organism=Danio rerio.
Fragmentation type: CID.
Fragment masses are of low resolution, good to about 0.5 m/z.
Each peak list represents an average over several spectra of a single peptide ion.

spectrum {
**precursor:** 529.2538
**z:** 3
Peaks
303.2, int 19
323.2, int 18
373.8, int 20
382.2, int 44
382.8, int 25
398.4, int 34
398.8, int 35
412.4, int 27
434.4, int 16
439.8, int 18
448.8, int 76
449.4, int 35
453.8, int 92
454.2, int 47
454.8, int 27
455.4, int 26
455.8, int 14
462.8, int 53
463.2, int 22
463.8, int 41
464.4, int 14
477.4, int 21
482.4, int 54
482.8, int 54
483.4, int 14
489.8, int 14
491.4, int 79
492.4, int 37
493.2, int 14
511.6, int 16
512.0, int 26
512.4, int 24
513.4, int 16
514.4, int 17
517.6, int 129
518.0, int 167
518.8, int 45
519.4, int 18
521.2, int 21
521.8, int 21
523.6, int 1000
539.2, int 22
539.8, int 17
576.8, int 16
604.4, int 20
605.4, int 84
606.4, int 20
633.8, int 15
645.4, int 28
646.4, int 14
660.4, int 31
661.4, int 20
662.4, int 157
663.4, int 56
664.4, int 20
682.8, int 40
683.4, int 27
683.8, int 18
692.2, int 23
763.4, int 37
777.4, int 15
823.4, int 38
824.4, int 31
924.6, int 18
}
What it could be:
#1 FDHIFYTGNGMVGK (confidence 99%)
Formula: C73H104N18O20S
Matched intensity: 48%
Cleavages seen: 4 of 13
Residues the ladder does not order: F1-F5, N9-K14
Fragment ions: 453.8 b7-H2O^2 | 462.8 b7^2 | 523.6 p-H2O^3 | 605.4 y6 | 606.4 y6 iso1 | 645.4 y7-NH3 | 646.4 y7-NH3 iso1 | 660.4 b5 | 662.4 y7 or y12^2 | 763.4 y8 | 823.4 b6